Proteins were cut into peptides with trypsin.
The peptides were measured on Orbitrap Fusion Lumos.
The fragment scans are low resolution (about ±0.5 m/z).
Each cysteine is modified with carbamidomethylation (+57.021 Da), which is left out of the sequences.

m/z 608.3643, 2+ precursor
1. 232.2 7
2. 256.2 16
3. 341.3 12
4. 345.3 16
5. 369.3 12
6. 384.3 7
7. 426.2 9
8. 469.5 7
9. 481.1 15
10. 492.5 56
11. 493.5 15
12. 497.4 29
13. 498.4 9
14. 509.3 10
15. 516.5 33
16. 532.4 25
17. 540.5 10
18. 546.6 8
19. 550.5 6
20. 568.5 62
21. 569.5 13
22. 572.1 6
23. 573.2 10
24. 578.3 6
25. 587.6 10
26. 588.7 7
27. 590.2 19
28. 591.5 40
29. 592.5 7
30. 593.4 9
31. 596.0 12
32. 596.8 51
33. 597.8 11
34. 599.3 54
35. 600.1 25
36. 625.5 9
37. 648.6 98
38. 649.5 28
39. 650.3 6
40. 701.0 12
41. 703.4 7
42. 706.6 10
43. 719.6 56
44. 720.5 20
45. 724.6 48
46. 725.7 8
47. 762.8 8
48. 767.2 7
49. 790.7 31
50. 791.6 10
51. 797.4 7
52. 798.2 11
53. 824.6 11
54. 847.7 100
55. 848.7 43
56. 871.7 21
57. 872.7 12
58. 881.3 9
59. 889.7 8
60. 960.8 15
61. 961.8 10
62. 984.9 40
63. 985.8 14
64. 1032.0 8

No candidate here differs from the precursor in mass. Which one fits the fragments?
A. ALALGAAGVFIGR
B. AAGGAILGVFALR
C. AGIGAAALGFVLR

(A)
Looking at matched b and y ions, we get 22 for A, 1 for B and 3 for C.

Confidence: confident
Peak annotations: 232.2 y2; 256.2 b3; 341.3 a4; 345.3 y3; 369.3 b4; 426.2 b5; 469.5 a6; 481.1 y10^2+; 492.5 y4; 493.5 y4 13C; 497.4 b6; 498.4 b6 13C; 516.5 y11^2+; 550.5 b7-H2O; 568.5 b7; 569.5 b7 13C; 573.2 y12^2+; 591.5 y5; 592.5 y5 13C; 599.3 precursor-H2O^2+; 625.5 b8; 648.6 y6; 649.5 y6 13C; 706.6 b9-H2O; 719.6 y7; 720.5 y7 13C; 724.6 b9; 725.7 b9 13C; 790.7 y8; 791.6 y8 13C; 847.7 y9; 848.7 y9 13C; 871.7 b10; 872.7 b10 13C; 960.8 y10; 961.8 y10 13C; 984.9 b11; 985.8 b11 13C; 1032.0 y11